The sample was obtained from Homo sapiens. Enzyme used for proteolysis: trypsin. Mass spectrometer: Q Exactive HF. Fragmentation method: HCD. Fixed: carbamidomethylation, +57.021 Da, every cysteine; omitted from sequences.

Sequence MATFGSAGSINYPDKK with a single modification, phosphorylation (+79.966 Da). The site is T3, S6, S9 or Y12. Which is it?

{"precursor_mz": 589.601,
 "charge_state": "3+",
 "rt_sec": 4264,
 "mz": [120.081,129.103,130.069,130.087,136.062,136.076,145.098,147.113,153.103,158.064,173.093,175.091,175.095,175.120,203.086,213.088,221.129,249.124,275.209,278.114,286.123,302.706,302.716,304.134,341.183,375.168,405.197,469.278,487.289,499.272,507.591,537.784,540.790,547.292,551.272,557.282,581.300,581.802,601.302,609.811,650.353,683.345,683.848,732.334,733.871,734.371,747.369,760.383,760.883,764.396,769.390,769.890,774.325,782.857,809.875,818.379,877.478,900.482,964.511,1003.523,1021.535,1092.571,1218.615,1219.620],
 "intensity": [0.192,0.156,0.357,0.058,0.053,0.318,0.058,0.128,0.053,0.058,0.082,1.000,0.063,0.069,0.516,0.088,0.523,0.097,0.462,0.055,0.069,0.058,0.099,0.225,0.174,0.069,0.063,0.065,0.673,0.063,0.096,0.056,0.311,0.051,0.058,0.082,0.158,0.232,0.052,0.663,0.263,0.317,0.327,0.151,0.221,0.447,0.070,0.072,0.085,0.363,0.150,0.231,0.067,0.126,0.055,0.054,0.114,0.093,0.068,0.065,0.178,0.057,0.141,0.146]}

Agreement with b3 at 304.134 and y13^2+ at 732.334 is found for S6 but not for T3. Take y8 at 964.511, y9 at 1021.535 and y10 at 1092.571: this evidence fits S6 and not S9. The site that agrees with y5 at 650.353, y6 at 764.396 and y9 at 1021.535 is S6 and not Y12. The site is S6, and the peptide is written MATFGS(ph)AGSINYPDKK.

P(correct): 0.99
Assignments:
- Imm-F, 120.081
- y1-H2O, 129.103
- y1-NH3, 130.087
- Imm-Y, 136.076
- internal AT-CO, 145.098
- y1, 147.113
- internal AT, 173.093
- a2, 175.091
- b2, 203.086
- internal PD, 213.088
- internal TF-CO, 221.129
- internal TF, 249.124
- y2, 275.209
- internal NY, 278.114
- b3-H2O, 286.123
- b3, 304.134
- internal PDK, 341.183
- internal NYP, 375.168
- y4-H2O, 469.278
- y4, 487.289
- y10-H2O^2+, 537.784
- y11-H3PO4^2+, 581.300
- y12-H3PO4^2+, 609.811
- y5, 650.353
- y13-H3PO4^2+, 683.345
- y13-H3PO4^2+ 13C, 683.848
- y13^2+, 732.334
- y14-H3PO4^2+, 733.871
- y6-NH3, 747.369
- y6, 764.396
- y15-H3PO4^2+, 769.390
- y15-H3PO4^2+ 13C, 769.890
- y14^2+, 782.857
- y15^2+, 818.379
- y7, 877.478
- y8, 964.511
- y9-H2O, 1003.523
- y9, 1021.535
- y10, 1092.571
- y12-H3PO4, 1218.615
- y12-H3PO4 13C, 1219.620